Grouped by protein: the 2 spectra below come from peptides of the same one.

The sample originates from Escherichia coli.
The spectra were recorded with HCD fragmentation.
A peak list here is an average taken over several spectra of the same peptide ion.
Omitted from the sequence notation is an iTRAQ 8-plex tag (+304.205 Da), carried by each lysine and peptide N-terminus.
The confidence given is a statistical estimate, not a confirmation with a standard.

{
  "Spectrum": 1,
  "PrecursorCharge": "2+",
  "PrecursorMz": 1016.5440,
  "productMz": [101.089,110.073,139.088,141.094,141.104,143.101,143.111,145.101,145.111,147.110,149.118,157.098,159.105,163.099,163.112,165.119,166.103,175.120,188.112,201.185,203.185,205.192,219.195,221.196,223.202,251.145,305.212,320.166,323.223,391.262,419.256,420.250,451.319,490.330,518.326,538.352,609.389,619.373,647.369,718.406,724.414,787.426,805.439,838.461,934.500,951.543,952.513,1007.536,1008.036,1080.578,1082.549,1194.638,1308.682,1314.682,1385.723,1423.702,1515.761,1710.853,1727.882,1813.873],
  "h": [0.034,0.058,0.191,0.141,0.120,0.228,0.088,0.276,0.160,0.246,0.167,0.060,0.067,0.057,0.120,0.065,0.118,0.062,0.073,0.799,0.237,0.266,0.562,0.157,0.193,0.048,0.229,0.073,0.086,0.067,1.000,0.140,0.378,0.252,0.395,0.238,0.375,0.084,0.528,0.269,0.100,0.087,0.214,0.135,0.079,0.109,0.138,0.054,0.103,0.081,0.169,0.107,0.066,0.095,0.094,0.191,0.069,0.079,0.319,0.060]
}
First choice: NVEASFELNDASK (confidence 0.99)
Marked peaks: 305.212 -> cleaved tag, 391.262 -> a1, 419.256 -> b1, 451.319 -> y1, 490.330 -> a2, 518.326 -> b2, 538.352 -> y2, 609.389 -> y3, 619.373 -> a3, 647.369 -> b3, 718.406 -> b4, 724.414 -> y4, 787.426 -> b5-H2O, 805.439 -> b5, 838.461 -> y5, 934.500 -> b6-H2O, 951.543 -> y6, 952.513 -> b6, 1007.536 -> precursor-H2O 2+, 1008.036 -> precursor-NH3 2+, 1080.578 -> y7, 1194.638 -> b8, 1308.682 -> b9, 1314.682 -> y9, 1385.723 -> y10, 1423.702 -> b10

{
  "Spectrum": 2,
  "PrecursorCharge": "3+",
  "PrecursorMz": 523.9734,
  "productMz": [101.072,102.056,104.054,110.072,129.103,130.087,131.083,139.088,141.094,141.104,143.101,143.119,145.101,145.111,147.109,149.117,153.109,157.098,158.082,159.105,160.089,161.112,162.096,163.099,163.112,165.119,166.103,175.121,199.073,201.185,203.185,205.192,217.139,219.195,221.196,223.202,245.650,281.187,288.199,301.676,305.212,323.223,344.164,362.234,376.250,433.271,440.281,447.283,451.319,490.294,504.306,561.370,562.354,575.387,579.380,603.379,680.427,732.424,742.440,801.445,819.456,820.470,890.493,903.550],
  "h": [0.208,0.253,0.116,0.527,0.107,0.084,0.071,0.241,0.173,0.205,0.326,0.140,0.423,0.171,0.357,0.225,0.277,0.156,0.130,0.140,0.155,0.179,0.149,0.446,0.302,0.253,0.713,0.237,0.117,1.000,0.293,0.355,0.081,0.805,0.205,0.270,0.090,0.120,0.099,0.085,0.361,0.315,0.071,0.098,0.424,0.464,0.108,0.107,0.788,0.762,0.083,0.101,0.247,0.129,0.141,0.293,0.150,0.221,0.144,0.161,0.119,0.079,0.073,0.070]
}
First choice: QGIESATQK (confidence 0.99)
Marked peaks: 101.072 -> Q immonium, 102.056 -> E immonium, 305.212 -> cleaved tag, 433.271 -> b1, 451.319 -> y1, 490.294 -> b2, 561.370 -> y2-H2O, 562.354 -> y2-NH3, 575.387 -> a3, 579.380 -> y2, 603.379 -> b3, 680.427 -> y3, 732.424 -> b4, 801.445 -> b5-H2O, 819.456 -> b5, 820.470 -> b5 isotope, 890.493 -> b6

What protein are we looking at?
Nucleotide-binding protein YajQ (yajQ, P0A8E7).

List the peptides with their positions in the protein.
NVEASFELNDASK (34-46), QGIESATQK (100-108).

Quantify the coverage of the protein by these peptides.
The peptides include 22 of the 163 residues of the protein (13%).